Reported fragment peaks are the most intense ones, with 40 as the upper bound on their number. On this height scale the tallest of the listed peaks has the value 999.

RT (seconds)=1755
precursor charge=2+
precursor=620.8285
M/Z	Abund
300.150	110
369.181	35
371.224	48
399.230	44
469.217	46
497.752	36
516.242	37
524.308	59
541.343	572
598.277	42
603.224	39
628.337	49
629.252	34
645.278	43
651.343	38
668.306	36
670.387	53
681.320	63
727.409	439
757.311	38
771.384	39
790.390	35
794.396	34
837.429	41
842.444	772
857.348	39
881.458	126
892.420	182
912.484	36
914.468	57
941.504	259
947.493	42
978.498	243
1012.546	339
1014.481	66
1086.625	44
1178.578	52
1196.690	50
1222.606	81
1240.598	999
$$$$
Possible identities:
1. DIAVDGEPLGRV (very high, 99%)
Monoisotopic mass: 1239.6459 Da
Precursor neutral mass: 1239.642 Da
Termini: one end was not made by the enzyme
Residues whose order the peaks leave open: D1-I2, P8-V12
Ion assignments: y8 (842.444) | y5 (541.343) | y7 (727.409) | y10 (1012.546) | y9 (941.504) | b3 (300.150) | y6 (670.387) | b4 (399.230)

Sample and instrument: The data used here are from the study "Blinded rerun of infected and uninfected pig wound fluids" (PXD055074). Sample origin: Sus scrofa domesticus. The sample: material: wound fluid from dressing; time: 24 hours post infection (day 1); extract: endogenous peptides (30 kDa filtrate). The sample was digested using trypsin. Instrument: timsTOF HT.